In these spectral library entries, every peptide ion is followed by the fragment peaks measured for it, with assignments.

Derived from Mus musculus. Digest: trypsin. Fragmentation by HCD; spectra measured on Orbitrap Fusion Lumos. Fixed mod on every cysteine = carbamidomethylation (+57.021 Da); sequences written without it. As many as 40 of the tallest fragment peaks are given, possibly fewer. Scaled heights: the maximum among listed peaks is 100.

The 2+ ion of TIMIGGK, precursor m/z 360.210
84.045, Intensität 3
84.082, Intensität 5 = immonium K-17
86.098, Intensität 12 = immonium L/I
101.072, Intensität 10
102.093, Intensität 4
104.054, Intensität 4 = immonium M
110.073, Intensität 2
120.082, Intensität 7
123.119, Intensität 2
129.104, Intensität 13 = y1-18
130.088, Intensität 3 = y1-17
142.124, Intensität 5
143.120, Intensität 5
146.120, Intensität 3
147.115, Intensität 8 = y1
162.000, Intensität 2
169.136, Intensität 4
172.117, Intensität 2
175.122, Intensität 3
186.126, Intensität 3 = y2-18
187.105, Intensität 2
187.126, Intensität 15
187.147, Intensität 100 = a2
187.163, Intensität 2
204.138, Intensität 10 = y2
215.142, Intensität 11 = b2
217.140, Intensität 19 = IM-28 internal
243.149, Intensität 2 = y3-18
245.135, Intensität 5 = IM internal
256.043, Intensität 2
261.160, Intensität 46 = y3
302.157, Intensität 2 = MIG internal
345.228, Intensität 1
374.246, Intensität 18 = y4
444.265, Intensität 2
470.250, Intensität 2
505.287, Intensität 37 = y5
505.359, Intensität 3
507.276, Intensität 1
618.374, Intensität 3 = y6
Estimated probability: 0.99

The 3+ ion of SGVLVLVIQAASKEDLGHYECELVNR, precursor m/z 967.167
185.164, Intensität 11 = VL-28 internal
213.159, Intensität 18 = VL internal
244.129, Intensität 60 = b3
329.219, Intensität 10 = a4
357.212, Intensität 54 = b4
428.287, Intensität 15 = a5
438.272, Intensität 9 = b5-18
456.282, Intensität 41 = b5
569.364, Intensität 34 = b6
668.435, Intensität 16 = b7
790.390, Intensität 15 = y6
919.436, Intensität 20 = y7
924.933, Intensität 17 = y15^2
960.454, Intensität 21 = y16^2
995.970, Intensität 35 = y17^2
1050.975, Intensität 13 = y18-18^2
1051.479, Intensität 38 = y18-17^2
1059.993, Intensität 27 = y18^2
1082.499, Intensität 36 = y8
1116.524, Intensität 60 = y19^2
1117.042, Intensität 100
1117.967, Intensität 10
1118.079, Intensität 13
1166.075, Intensität 45 = y20^2
1166.574, Intensität 72 = y20^2 iso1
1214.109, Intensität 10 = y21-17^2
1219.554, Intensität 15 = y9
1222.638, Intensität 62 = y21^2
1223.122, Intensität 98
1223.601, Intensität 76
1224.057, Intensität 20
1272.177, Intensität 22
1272.647, Intensität 43
1273.129, Intensität 34
1276.566, Intensität 31 = y10
1329.206, Intensität 14
1329.675, Intensität 12
1389.667, Intensität 21 = y11
1504.700, Intensität 15 = y12
1633.717, Intensität 17 = y13
Estimated probability: 0.99